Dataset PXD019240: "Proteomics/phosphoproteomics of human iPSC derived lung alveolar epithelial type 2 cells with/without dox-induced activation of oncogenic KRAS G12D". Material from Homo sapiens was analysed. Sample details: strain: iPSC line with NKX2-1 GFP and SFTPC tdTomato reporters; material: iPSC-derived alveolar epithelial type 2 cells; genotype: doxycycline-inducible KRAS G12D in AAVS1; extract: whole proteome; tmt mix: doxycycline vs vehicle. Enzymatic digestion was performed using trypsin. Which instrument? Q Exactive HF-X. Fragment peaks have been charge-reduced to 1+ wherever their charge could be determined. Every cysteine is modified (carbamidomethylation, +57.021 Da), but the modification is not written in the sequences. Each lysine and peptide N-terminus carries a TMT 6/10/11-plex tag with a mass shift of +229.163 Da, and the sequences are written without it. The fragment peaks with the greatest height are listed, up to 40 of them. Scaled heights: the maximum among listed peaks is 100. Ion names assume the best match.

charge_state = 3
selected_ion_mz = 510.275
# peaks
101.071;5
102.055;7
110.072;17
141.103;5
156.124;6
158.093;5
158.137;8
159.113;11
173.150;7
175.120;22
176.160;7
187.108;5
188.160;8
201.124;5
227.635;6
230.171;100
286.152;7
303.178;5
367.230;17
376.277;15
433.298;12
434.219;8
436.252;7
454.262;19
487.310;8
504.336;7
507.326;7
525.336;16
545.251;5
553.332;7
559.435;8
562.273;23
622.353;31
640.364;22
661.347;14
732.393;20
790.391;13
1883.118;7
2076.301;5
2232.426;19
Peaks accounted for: y1 +R = 175.12 | y2 +Q = 303.18 | y3 +M = 434.22 | y4 +Q = 562.27 | y5 +V = 661.35 | y6 +E = 790.39 | b1 +H = 367.23 | b2 +S = 454.26 | b2(2+) = 227.64 | b3 +V = 553.33 | b4 +S = 640.36 | y1-NH3 = 158.09 | y2-NH3 = 286.15 | y4-NH3 = 545.25 | b2-H2O = 436.25 | b4-H2O = 622.35 | a3 = 525.34 | int(SV-CO) = 159.11 | int(SV) = 187.11 | immonium Q = 101.07 | immonium E = 102.06 | immonium H = 110.07 | whole tag = 230.17
Candidates: {"HSVSVEVQMQR": "very strong"}
Modified residues: only the fixed ones
Formula: C61[13C]4H110N19[15N]O20S
Calculated monoisotopic mass: 1527.8031 Da
Explained intensity: 71%
Backbone bonds with an ion: 10 of 10
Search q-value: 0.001
Source protein: Partitioning defective 3 homolog (PARD3, Q8TEW0)
Species: Homo sapiens
Precursor neutral mass: 1527.803 Da
Order taken from the database: none